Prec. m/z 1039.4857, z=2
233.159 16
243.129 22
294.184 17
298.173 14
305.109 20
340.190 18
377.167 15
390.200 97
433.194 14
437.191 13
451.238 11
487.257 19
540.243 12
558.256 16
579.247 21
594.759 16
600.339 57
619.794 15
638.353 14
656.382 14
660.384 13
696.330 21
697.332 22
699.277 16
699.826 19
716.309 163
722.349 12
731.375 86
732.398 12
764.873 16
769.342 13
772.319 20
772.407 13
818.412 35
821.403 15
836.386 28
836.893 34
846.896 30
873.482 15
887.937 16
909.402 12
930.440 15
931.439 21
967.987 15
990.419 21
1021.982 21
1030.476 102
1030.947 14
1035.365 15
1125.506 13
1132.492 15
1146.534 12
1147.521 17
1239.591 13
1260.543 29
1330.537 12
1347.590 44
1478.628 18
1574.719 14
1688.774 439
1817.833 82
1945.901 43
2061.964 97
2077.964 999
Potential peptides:
* FLEPIMSNSETIHQFGNN, probability 0.99
PTMs: none
Formula: C91H136N24O30S
Calculated mass: 2076.9575 Da
Precursor error: -0.3 ppm
Intensity explained: 76%
Backbone bonds with an ion: 12 of 17
Annotated peaks:
- b3, 390.200
- b4, 487.257
- y5, 579.247
- b5, 600.339
- y6-NH3, 699.277
- y6, 716.309
- b6, 731.375
- b7, 818.412
- y15-NH3(2+), 836.386
- y15-NH3(2+) iso1, 836.893
- b15(2+), 887.937
- y16(2+), 909.402
- y8, 930.440
- precursor-H2O(2+), 1030.476
- y10, 1146.534
- y11, 1260.543
- y12, 1347.590
- y13, 1478.628
- y14-NH3, 1574.719
- y15, 1688.774
- y16, 1817.833
- b17, 1945.901
- precursor, 2077.964

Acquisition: Source organism: Flavobacterium johnsoniae. Experimental condition: medium: CYE medium. The proteins had been digested by trypsin. Instrument used: timsTOF Pro.